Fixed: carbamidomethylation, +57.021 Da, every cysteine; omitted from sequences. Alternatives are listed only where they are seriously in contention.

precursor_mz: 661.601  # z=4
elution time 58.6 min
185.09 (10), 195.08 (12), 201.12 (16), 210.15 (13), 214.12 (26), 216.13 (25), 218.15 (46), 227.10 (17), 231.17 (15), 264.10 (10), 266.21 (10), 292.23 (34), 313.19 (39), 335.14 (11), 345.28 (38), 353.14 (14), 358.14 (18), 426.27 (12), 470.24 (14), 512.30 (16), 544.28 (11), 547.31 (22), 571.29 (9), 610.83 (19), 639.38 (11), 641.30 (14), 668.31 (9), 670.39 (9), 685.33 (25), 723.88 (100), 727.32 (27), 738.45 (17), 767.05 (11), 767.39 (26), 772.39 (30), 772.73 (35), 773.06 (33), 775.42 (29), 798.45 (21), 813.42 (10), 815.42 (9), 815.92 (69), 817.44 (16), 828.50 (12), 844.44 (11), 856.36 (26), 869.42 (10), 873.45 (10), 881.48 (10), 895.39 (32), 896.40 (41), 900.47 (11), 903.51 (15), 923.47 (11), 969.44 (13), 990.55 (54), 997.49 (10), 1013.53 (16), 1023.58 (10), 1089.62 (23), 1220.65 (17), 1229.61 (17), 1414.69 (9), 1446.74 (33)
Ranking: {"LSKPPFQTNPSPEMVSKLDLTDAK": "99%"}
Theoretical neutral mass: 2642.3626 Da | Residues whose order the peaks leave open: L1-S2, P5-F6, T8-N9, P12-E13, L18-D19, L20-D22, A23-K24
Explained peaks: 185.09: int. PS, 201.12: b2, 216.13: int. SK, 218.15: y2, 227.10: int. PE, 313.19: int. SKP, 358.14: int. PEM, 426.27: b4, 470.24: int. PPFQ, 544.28: y15 3+, 547.31: y5, 571.29: int. PPFQT, 610.83: y11 2+, 670.39: b6, 685.33: int. PPFQTN, 723.88: y13 2+, 767.39: y14 2+, 772.39: y21 3+, 775.42: y7, 798.45: b7, 815.92: y15 2+, 881.48: b8-H2O, 903.51: y8, 923.47: y17 2+, 990.55: y9, 1013.53: b9, 1089.62: y10, 1220.65: y11, 1446.74: y13

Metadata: Taxonomy: Homo sapiens. Recorded for this sample: strain: U2OS; treatment: hydroxyurea; time: 2 h; extract: His10-SUMO-2 conjugate purification (denaturing). Proteolytic enzyme: trypsin. Fragmentation technique: HCD.